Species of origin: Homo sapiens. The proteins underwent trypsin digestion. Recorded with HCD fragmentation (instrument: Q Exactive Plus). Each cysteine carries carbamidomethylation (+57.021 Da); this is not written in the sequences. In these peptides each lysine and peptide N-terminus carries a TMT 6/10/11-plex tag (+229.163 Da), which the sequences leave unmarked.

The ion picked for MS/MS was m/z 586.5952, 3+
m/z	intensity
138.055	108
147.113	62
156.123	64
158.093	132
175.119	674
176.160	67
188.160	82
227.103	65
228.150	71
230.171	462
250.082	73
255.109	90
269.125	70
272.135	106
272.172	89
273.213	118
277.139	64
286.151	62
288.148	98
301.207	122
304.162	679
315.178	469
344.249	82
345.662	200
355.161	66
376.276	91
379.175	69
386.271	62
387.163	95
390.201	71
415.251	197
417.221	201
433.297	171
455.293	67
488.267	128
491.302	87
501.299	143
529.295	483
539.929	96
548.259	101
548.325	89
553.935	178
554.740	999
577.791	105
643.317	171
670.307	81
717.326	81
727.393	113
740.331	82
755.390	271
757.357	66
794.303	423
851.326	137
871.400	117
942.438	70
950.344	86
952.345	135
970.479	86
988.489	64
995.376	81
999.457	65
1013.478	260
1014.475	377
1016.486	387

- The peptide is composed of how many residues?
  Residue count: 12.

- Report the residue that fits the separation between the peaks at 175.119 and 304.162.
  For a gap of 129.043, the match is glutamate (E), with residue mass 129.043.

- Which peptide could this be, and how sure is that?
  {"RS(+79.97)PSSEDDRDER": "95%"}

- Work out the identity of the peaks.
  158.093 [y1-NH3], 175.119 [y1], 228.150 [b2-H3PO4 2+], 230.171 [whole tag], 277.139 [b2 2+], 286.151 [y2-H2O], 288.148 [y4 2+], 304.162 [y2], 345.662 [y5 2+], 386.271 [b1], 387.163 [int DDR], 455.293 [b2-H3PO4], 553.935 [prec-H3PO4 3+], 970.479 [b7-H3PO4]
Probably co-isolated: ANNPEQNR, charge 2, m/z 586.31; its peaks: 415.251 [b2], 417.221 [y3], 529.295 [b3], 643.317 [y5], 755.390 [b5], 757.357 [y6], 871.400 [y7]